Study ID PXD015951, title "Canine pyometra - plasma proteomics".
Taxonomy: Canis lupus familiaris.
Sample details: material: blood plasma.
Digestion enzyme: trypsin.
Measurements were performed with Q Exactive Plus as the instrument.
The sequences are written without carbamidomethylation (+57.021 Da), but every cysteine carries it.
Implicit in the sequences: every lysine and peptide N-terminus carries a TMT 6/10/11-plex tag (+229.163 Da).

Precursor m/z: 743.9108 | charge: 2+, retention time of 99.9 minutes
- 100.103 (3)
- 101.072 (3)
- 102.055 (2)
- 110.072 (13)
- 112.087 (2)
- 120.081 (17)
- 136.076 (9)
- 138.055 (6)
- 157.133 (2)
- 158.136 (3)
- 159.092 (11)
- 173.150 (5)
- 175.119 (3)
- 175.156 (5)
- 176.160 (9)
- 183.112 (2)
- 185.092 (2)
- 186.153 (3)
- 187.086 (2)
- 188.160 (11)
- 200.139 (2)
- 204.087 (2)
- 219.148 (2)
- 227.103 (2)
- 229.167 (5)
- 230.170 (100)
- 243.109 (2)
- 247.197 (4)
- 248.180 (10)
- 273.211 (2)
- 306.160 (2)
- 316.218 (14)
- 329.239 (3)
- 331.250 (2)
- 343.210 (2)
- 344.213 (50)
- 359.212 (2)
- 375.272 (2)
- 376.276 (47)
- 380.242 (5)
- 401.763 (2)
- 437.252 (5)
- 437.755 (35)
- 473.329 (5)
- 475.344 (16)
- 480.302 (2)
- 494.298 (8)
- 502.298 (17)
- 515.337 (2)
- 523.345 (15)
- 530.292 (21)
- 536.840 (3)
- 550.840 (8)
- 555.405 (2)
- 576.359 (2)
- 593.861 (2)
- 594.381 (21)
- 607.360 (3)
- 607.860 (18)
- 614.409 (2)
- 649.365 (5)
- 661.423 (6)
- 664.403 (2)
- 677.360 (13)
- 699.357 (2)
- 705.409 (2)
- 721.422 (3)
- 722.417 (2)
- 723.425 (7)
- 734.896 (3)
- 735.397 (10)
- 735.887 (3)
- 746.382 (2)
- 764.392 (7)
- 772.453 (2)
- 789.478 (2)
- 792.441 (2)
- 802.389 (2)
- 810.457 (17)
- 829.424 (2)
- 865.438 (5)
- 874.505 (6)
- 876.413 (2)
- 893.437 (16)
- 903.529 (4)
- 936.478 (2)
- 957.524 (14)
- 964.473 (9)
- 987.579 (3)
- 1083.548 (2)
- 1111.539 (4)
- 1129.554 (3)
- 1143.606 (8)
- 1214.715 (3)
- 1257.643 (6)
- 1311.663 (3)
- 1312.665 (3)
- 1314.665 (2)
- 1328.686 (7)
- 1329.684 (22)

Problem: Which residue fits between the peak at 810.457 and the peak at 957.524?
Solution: The spacing of 147.067 matches phenylalanine (F), whose residue mass is 147.068.

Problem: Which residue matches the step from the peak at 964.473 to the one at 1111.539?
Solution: Measured gap 147.066 versus residue mass 147.068: a match to phenylalanine (F).

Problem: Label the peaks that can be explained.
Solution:
y1 +K: 376.276
y2 +F: 523.345
y3 +A: 594.381
y4 +E: 723.425
y5 +S: 810.457
y6 +F: 957.524
y7 +W: 1143.606
b1 +N: 344.213
b2 +W: 530.292
b3 +F: 677.360
b4 +S: 764.392
b5 +E: 893.437
b6 +A: 964.473
b7 +F: 1111.539
y4-H2O: 705.409
y5-H2O: 792.441
b4-H2O: 746.382
b5-NH3: 876.413
a1: 316.218
a2: 502.298
a3: 649.365
a5: 865.438
a6: 936.478
a7: 1083.548
parent-H2O^2+: 734.896
parent-NH3^2+: 735.397
imm. E: 102.055
imm. F: 120.081
imm. W: 159.092
tag ion: 230.170

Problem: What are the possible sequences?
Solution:
- NWFSEAFK, probability 99%
Further peaks fit a co-eluting peptide: KGDDLLNINQWVK, 3+, precursor 744.11. Ions: y2 475.344, y3 661.423, y4 789.478, b4 874.505, y5 903.529, b7 1214.715